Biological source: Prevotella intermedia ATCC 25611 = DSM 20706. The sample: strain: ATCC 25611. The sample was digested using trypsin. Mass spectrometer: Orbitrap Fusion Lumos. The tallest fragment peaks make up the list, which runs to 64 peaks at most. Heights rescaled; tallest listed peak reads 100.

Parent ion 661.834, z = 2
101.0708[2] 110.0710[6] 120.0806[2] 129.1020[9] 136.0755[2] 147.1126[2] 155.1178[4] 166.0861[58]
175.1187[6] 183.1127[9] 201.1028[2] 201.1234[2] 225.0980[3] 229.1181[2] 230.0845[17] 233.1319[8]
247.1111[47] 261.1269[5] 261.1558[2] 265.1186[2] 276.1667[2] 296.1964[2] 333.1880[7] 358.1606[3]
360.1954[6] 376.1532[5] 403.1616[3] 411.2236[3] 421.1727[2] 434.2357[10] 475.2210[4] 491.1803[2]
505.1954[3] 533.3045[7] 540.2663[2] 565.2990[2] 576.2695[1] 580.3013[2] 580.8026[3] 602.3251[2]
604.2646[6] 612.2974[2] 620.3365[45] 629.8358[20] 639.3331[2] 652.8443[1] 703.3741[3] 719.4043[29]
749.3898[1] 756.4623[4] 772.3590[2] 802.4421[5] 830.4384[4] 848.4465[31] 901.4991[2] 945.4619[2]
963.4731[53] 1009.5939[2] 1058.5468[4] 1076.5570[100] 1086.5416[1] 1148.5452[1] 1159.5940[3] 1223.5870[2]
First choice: VM(ox)LDEVSVTGTR
Est. probability: 0.99
Modifications: oxidation on M2
Elemental formula: C54H95N15O21S
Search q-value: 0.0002
Precursor neutral mass: 1321.653 Da
Fragment matches: 175.12 y(1), 183.11 b(2)-CH4SO, 201.12 int. VT, 229.12 int. LD, 233.13 int. M(ox)L-CO, 247.11 b(2), 261.13 int. M(ox)L, 276.17 y(2), 296.20 b(3)-CH4SO, 333.19 y(3), 358.16 int. LDE, 360.20 b(3), 376.15 int. M(ox)LD, 411.22 b(4)-CH4SO, 434.24 y(4), 475.22 b(4), 505.20 int. M(ox)LDE, 533.30 y(5), 540.27 b(5)-CH4SO, 576.27 a(5), 580.30 y(11)-CH4SO 2+, 580.80 y(11)-CH4SO 2+ isotope, 602.33 y(6)-H2O, 604.26 b(5), 612.30 y(11) 2+, 620.34 y(6), 629.84 parent-CH4SO 2+, 639.33 b(6)-CH4SO, 719.40 y(7), 772.36 b(7)-H2O, 830.44 y(8)-H2O, 848.45 y(8), 945.46 y(9)-H2O, 963.47 y(9), 1058.55 y(10)-H2O, 1076.56 y(10), 1148.55 b(11), 1159.59 y(11)-CH4SO, 1223.59 y(11)